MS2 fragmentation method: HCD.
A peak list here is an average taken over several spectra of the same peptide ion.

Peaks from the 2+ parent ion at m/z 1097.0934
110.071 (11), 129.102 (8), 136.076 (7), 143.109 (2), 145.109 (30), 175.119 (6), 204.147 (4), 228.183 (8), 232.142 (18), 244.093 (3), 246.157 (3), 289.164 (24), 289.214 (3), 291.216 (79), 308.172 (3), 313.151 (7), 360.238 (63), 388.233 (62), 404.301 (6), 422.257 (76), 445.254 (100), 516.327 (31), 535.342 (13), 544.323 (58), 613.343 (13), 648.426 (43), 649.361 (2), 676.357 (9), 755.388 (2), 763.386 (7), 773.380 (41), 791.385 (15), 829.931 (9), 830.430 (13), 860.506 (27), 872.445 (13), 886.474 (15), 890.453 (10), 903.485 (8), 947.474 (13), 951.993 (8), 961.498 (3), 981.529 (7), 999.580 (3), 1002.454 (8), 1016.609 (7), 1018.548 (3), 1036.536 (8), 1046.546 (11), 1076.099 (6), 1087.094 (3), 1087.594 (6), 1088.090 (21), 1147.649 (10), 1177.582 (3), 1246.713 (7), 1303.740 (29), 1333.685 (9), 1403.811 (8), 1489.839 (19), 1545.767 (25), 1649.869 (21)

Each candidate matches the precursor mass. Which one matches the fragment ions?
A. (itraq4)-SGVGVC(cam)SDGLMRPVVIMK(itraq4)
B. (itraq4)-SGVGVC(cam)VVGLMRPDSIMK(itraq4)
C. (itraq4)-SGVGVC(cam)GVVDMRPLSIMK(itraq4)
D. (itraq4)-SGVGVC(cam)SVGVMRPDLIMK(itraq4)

The peptide is (itraq4)-SGVGVC(cam)SVGVMRPDLIMK(itraq4) (D). Matched b and y ions by option: 16 for A, 15 for B, 15 for C and 29 for D.

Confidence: secure, 99%
Fragment assignments: 291.216 -> y1; 422.257 -> y2; 535.342 -> y3; 648.426 -> y4; 860.506 -> y6; 1016.609 -> y7; 1147.649 -> y8; 1246.713 -> y9; 1303.740 -> y10; 1489.839 -> y12; 1649.869 -> y13; 903.485 -> y15 2+; 981.529 -> y17 2+; 232.142 -> b1; 289.164 -> b2; 388.233 -> b3; 445.254 -> b4; 544.323 -> b5; 791.385 -> b7; 890.453 -> b8; 947.474 -> b9; 1046.546 -> b10; 1177.582 -> b11; 1333.685 -> b12; 1545.767 -> b14; 773.380 -> b14 2+; 829.931 -> b15 2+; 886.474 -> b16 2+; 951.993 -> b17 2+; 999.580 -> y7-NH3; 872.445 -> b8-H2O; 204.147 -> a1; 360.238 -> a3; 516.327 -> a5; 763.386 -> a7; 1018.548 -> a10; 1088.090 -> parent-H2O 2+; 145.109 -> intact tag; 830.430 -> b15 2+ M+1